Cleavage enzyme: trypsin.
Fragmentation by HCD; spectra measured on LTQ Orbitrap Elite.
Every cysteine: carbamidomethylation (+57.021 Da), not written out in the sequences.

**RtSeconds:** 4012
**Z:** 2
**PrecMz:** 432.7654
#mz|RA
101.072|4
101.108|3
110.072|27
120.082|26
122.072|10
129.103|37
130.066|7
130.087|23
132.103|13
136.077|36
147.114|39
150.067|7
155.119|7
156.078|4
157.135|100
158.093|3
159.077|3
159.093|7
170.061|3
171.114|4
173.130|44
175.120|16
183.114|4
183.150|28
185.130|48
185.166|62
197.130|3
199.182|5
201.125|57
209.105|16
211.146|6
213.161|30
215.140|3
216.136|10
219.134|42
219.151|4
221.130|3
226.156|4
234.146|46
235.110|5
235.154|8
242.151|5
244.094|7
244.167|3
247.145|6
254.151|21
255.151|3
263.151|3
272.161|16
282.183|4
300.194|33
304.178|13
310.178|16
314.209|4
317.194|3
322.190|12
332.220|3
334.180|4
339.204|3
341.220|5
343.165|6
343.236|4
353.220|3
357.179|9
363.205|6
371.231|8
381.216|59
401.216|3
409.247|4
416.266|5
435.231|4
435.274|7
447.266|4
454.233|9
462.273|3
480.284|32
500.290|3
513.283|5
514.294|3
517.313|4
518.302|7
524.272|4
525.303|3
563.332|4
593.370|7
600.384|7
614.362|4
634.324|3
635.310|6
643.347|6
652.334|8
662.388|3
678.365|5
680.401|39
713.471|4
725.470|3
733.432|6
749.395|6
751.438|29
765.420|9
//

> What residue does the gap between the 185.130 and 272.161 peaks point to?
The step is 87.031; serine (S) has residue mass 87.032 and matches it.

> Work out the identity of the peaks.
  147.114 y1 +K
  234.146 y2 +S
  381.216 y3 +F
  480.284 y4 +V
  593.370 y5 +I
  680.401 y6 +S
  751.438 y7 +A
  185.130 b2 +LA
  272.161 b3 +S
  129.103 y1-H2O
  130.087 y1-NH3
  216.136 y2-H2O
  363.205 y3-H2O
  462.273 y4-H2O
  662.388 y6-H2O
  733.432 y7-H2O
  254.151 b3-H2O
  157.135 a2
  244.167 a3
  282.183 SIV-H2O internal
  300.194 SIV internal
  334.180 VFS internal
  371.231 ASIV internal
  447.266 SIVF internal
  101.108 immonium K
  120.082 immonium F

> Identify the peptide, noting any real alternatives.
LASIVFSK
Probability: 99%